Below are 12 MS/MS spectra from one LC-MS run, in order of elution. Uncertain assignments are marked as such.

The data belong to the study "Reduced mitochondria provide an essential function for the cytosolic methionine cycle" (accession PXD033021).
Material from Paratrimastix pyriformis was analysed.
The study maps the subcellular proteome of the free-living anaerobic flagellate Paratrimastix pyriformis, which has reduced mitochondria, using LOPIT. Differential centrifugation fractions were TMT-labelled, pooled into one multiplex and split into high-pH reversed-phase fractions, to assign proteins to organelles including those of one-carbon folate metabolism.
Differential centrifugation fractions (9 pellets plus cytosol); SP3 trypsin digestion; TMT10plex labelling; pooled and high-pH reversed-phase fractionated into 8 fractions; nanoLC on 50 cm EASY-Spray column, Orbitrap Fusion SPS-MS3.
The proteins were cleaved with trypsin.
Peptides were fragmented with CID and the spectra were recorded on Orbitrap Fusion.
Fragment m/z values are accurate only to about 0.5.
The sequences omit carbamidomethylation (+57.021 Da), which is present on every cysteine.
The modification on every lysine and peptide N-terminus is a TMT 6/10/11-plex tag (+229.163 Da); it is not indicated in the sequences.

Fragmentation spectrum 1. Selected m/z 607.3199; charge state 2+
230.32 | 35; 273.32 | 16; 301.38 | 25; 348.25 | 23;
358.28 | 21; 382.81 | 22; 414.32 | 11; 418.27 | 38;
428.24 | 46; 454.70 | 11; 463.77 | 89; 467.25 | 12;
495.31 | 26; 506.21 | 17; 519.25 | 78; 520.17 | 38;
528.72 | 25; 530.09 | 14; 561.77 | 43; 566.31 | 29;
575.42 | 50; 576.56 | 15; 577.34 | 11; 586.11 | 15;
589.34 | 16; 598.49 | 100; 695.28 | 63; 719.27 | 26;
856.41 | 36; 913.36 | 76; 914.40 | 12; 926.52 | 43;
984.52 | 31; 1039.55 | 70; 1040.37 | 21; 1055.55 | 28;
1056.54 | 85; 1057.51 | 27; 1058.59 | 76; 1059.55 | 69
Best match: AGHAECALR (very strong)
Ion assignments:
| m/z | ion |
|---|---|
| 598.49 | parent-H2O^2+ |
| 463.77 | b7^2+ |
| 519.25 | y4 |
| 913.36 | y8 |
| 1039.55 | b8 |
| 695.28 | b5 |
| 428.24 | b6^2+ |
| 926.52 | b7 |
| 856.41 | y7 |
| 566.31 | b4 |
| 495.31 | b3 |
| 719.27 | y6 |
| 301.38 | b1 |
| 348.25 | b5^2+ |
| 1040.37 | b8 13C |
| 358.28 | b2 |
| 273.32 | a1 |
| 467.25 | a3 |
| 914.40 | y8 13C |

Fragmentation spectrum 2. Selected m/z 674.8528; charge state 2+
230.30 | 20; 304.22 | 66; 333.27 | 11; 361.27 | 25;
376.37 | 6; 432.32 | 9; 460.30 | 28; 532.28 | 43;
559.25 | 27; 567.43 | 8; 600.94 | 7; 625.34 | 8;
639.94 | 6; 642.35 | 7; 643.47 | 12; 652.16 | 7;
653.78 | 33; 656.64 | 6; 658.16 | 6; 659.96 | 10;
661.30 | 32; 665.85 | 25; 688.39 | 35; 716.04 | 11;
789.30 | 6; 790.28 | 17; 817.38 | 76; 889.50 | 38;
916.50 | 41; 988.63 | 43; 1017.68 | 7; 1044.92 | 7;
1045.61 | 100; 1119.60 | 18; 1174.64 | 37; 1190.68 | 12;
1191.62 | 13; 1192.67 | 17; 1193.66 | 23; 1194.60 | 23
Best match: MVVEEVEER (very strong)
Ion assignments:
| m/z | ion |
|---|---|
| 1045.61 | b7 |
| 817.38 | b5 |
| 304.22 | y2 |
| 988.63 | y8 |
| 532.28 | y4 |
| 916.50 | b6 |
| 889.50 | y7 |
| 1174.64 | b8 |
| 688.39 | b4 |
| 661.30 | y5 |
| 460.30 | b2 |
| 559.25 | b3 |
| 665.85 | parent-H2O^2+ |
| 361.27 | b1 |
| 790.28 | y6 |
| 333.27 | a1 |
| 432.32 | a2 |
| 1017.68 | a7 |

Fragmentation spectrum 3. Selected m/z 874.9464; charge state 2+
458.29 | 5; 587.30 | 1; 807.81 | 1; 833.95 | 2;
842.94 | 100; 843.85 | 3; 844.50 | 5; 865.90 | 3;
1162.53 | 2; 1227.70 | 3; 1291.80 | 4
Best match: GEGCGM[Oxidation]LLVEPVSR (weak)
Ion assignments:
| m/z | ion |
|---|---|
| 458.29 | y4 |
| 1291.80 | b10 |
| 865.90 | parent-H2O^2+ |
| 1162.53 | b9 |
| 587.30 | y5 |

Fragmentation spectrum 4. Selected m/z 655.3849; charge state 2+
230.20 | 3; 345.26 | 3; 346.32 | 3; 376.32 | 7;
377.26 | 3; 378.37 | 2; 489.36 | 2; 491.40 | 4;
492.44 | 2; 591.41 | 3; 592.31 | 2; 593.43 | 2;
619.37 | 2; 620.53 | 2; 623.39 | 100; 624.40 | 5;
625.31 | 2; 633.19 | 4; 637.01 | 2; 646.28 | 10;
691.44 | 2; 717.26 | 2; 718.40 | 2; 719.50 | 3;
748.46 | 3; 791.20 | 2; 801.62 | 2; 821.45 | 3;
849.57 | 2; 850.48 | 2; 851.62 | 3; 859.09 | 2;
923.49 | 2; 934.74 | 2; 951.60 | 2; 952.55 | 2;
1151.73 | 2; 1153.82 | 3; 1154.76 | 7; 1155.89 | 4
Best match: EM[Oxidation]LAMLK (strong)
Ion assignments:
| m/z | ion |
|---|---|
| 646.28 | parent-H2O^2+ |
| 376.32 | y1 |
| 591.41 | a3 |
| 346.32 | y4^2+ |
| 821.45 | b5 |
| 620.53 | y3 |
| 951.60 | y6 |
| 619.37 | b3 |
| 489.36 | y2 |

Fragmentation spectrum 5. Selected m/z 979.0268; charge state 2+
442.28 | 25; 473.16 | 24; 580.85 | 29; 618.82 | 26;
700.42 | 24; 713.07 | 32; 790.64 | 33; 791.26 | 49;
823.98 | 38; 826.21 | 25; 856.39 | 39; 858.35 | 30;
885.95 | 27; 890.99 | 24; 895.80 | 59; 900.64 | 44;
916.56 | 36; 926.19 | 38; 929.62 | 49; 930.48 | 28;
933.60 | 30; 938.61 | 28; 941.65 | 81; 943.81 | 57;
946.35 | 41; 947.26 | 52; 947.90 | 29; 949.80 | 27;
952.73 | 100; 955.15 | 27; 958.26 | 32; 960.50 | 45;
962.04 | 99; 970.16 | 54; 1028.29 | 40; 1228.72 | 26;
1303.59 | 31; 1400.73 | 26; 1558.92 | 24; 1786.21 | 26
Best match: GLSATAQAESLCYK (weak)
Ion assignments:
| m/z | ion |
|---|---|
| 970.16 | parent-H2O^2+ |
| 929.62 | b8 |
| 1028.29 | y6 |
| 858.35 | b7 |
| 930.48 | b8 13C |
| 1400.73 | b12-H2O |
| 700.42 | y10^2+ |

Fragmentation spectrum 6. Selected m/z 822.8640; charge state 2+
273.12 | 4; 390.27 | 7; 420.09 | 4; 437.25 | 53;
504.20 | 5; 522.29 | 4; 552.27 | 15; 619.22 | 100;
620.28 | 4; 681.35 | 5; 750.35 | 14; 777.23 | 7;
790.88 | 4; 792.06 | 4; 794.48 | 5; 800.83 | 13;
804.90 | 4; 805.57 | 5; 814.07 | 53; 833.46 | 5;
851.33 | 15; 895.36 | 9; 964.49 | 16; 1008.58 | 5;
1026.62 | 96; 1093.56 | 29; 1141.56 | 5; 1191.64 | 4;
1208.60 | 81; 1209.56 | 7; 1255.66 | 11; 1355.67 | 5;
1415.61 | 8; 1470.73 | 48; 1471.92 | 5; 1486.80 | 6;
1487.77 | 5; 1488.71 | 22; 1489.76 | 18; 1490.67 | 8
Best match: CNDMTLEDFDR (very strong)
Ion assignments:
| m/z | ion |
|---|---|
| 619.22 | b3 |
| 1026.62 | y8 |
| 1208.60 | b8 |
| 814.07 | parent-H2O^2+ |
| 437.25 | y3 |
| 1470.73 | b10 |
| 1093.56 | b7 |
| 964.49 | b6 |
| 552.27 | y4 |
| 851.33 | b5 |
| 750.35 | b4 |
| 1255.66 | y10 |
| 895.36 | y7 |
| 1209.56 | b8 13C |
| 390.27 | b1 |
| 504.20 | b2 |
| 1355.67 | b9 |
| 681.35 | y5 |
| 794.48 | y6 |
| 1008.58 | y8-H2O |
| 1471.92 | b10 13C |
| 1141.56 | y9 |
| 833.46 | b5-H2O |
| 620.28 | b3 13C |
| 273.12 | y2-NH3 |
| 1191.64 | b8-NH3 |

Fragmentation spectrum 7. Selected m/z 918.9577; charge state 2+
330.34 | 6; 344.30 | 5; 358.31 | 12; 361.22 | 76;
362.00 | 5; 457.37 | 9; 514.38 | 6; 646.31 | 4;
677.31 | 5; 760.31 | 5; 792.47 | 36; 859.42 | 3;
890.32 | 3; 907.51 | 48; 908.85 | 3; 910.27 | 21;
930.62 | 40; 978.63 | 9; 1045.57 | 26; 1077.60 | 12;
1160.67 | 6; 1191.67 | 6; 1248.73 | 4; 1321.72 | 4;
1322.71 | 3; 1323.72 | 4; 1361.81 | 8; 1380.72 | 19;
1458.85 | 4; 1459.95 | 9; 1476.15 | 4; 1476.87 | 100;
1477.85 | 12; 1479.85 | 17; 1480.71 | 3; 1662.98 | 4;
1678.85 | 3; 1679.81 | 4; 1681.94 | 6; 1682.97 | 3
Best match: QVGYDDAVNGIDWR (very strong)
Ion assignments:
| m/z | ion |
|---|---|
| 1476.87 | b12 |
| 361.22 | y2 |
| 907.51 | b6 |
| 930.62 | y8 |
| 792.47 | b5 |
| 1045.57 | y9 |
| 910.27 | parent-H2O^2+ |
| 1380.72 | y12 |
| 1479.85 | y13 |
| 358.31 | b1 |
| 1477.85 | b12 13C |
| 1077.60 | b8 |
| 978.63 | b7 |
| 457.37 | b2 |
| 1361.81 | b11 |
| 1160.67 | y10 |
| 514.38 | b3 |
| 1191.67 | b9 |
| 330.34 | a1 |
| 344.30 | y2-NH3 |
| 760.31 | y6 |
| 646.31 | y5 |
| 1248.73 | b10 |
| 1323.72 | y11 |
| 1662.98 | b13 |
| 1458.85 | b12-H2O |
| 1480.71 | y13 13C |
| 859.42 | y7 |

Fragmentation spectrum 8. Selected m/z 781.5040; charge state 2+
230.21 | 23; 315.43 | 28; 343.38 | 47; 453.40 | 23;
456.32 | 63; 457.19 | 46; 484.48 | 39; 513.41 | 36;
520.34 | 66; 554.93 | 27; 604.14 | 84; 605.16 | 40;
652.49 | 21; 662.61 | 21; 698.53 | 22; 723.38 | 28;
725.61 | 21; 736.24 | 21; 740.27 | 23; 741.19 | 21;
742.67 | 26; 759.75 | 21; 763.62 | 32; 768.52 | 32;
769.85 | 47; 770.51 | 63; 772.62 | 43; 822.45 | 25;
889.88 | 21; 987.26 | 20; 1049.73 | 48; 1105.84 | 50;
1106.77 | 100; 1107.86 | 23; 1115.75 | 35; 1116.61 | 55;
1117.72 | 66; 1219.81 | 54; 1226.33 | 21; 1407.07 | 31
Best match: LLGPLVALVPGAGR (strong)
Ion assignments:
| m/z | ion |
|---|---|
| 1106.77 | y12 |
| 456.32 | b2 |
| 1219.81 | y13 |
| 1105.84 | b9 |
| 1049.73 | y11 |
| 343.38 | b1 |
| 772.62 | parent-H2O^2+ |
| 513.41 | b3 |
| 723.38 | y8-NH3 or b5 |
| 315.43 | a1 |
| 822.45 | y9-NH3 or b6 |
| 1107.86 | y12 13C |
| 652.49 | y7-NH3 |

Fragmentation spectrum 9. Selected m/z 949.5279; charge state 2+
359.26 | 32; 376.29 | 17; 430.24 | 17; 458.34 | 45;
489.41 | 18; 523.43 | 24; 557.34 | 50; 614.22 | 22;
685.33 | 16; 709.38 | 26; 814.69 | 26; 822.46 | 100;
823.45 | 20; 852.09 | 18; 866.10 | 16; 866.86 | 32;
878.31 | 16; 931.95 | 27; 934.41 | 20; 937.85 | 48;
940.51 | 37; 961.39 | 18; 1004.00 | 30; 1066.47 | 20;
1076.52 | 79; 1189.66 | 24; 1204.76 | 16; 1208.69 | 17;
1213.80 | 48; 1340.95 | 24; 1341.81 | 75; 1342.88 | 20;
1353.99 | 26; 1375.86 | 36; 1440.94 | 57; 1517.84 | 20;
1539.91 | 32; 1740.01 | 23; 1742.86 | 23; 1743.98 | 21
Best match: EVVGAFEDLWFK (very strong)
Ion assignments:
| m/z | ion |
|---|---|
| 822.46 | y4 |
| 1076.52 | b8 |
| 1341.81 | y9 |
| 1440.94 | y10 |
| 557.34 | b3 |
| 1213.80 | y7 |
| 937.85 | y5 |
| 458.34 | b2 |
| 940.51 | parent-H2O^2+ |
| 1375.86 | b10 |
| 359.26 | b1 |
| 1539.91 | y11 |
| 814.69 | b6-H2O |
| 709.38 | y3 |
| 523.43 | y2 |
| 1189.66 | b9 |
| 614.22 | b4 |
| 1342.88 | y9 13C |
| 823.45 | y4 13C |
| 1066.47 | y6 |
| 961.39 | b7 |
| 376.29 | y1 |
| 430.24 | a2 |
| 685.33 | b5 |

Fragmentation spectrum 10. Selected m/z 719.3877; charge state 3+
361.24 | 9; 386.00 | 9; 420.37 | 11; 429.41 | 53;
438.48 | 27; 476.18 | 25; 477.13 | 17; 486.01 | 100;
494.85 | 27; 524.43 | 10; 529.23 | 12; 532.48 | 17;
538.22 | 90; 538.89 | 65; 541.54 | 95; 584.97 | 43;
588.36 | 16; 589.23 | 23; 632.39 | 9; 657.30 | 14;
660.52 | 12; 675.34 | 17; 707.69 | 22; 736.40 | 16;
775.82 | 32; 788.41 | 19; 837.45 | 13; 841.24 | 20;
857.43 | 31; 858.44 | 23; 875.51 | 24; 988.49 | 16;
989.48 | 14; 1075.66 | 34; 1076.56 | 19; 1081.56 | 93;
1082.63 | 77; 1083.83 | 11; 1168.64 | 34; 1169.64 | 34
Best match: SSALSLSLSPFTFLDADR (very strong)
Ion assignments:
| m/z | ion |
|---|---|
| 541.54 | y9^2+ |
| 1081.56 | y9 |
| 538.22 | b9^2+ |
| 1082.63 | y9 13C |
| 584.97 | y10^2+ |
| 1075.66 | b9 |
| 1168.64 | y10 |
| 438.48 | b7^2+ |
| 476.18 | y4 |
| 875.51 | b7 |
| 589.23 | y5 |
| 841.24 | b14^2+ or y15^2+ |
| 788.41 | b6 |
| 1076.56 | b9 13C |
| 675.34 | b5 |
| 532.48 | y9-H2O^2+ |
| 588.36 | b4 |
| 736.40 | y6 |
| 988.49 | b8 |
| 657.30 | b5-H2O |
| 837.45 | y7 |
| 660.52 | b11^2+ |
| 632.39 | y11-H2O^2+ |
| 361.24 | y3 |

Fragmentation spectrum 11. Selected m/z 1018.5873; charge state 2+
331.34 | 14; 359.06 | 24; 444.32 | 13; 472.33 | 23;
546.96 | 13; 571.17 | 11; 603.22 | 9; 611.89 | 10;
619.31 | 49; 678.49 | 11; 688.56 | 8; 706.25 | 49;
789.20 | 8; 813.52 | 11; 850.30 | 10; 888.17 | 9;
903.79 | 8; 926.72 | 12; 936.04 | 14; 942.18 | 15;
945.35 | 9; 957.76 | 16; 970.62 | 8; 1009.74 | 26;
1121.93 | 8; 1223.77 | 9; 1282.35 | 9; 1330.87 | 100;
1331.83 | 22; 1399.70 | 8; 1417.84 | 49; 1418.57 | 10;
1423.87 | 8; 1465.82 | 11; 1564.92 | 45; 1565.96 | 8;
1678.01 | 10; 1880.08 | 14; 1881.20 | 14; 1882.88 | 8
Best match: ELFSPYGSILEVAILR (very strong)
Ion assignments:
| m/z | ion |
|---|---|
| 1330.87 | y12 |
| 1417.84 | y13 |
| 619.31 | b3 |
| 706.25 | b4 |
| 1564.92 | y14 |
| 1009.74 | parent-H2O^2+ |
| 359.06 | b1 |
| 472.33 | b2 or y4 |
| 1331.83 | y12 13C |
| 331.34 | a1 |
| 444.32 | a2 |
| 926.72 | y8 |
| 1465.82 | b11 |
| 813.52 | y7 |
| 678.49 | a4 |
| 1678.01 | y15 |
| 1223.77 | b9 |
| 688.56 | b4-H2O |
| 1565.96 | y14 13C |
| 1399.70 | y13-H2O |

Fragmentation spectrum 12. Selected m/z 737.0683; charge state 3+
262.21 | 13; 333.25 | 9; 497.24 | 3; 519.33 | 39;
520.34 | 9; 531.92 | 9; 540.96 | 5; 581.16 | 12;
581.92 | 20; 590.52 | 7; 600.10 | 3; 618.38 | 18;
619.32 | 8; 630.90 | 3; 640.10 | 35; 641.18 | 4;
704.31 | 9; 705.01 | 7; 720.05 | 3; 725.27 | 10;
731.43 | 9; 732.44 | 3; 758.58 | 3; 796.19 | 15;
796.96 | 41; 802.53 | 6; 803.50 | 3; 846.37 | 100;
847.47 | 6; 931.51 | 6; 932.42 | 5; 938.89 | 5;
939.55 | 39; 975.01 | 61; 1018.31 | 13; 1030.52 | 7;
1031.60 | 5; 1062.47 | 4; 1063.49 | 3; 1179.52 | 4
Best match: YAPVADFSVVEALVWASR (very strong)
Ion assignments:
| m/z | ion |
|---|---|
| 846.37 | b14^2+ or b6 |
| 975.01 | b16^2+ |
| 519.33 | y4 |
| 640.10 | b10^2+ |
| 618.38 | y5 |
| 796.19 | b13^2+ |
| 262.21 | y2 |
| 1018.31 | b17^2+ |
| 520.34 | y4 13C |
| 333.25 | y3 |
| 704.31 | b11^2+ |
| 731.43 | y6 or b5 |
| 619.32 | y5 13C |
| 1030.52 | y9 |
| 590.52 | b9^2+ |
| 931.51 | y8 |
| 802.53 | y7 |
| 1031.60 | y9 13C |
| 1179.52 | b9 |
| 630.90 | b10-H2O^2+ |
| 803.50 | y7 13C |
| 497.24 | b7^2+ |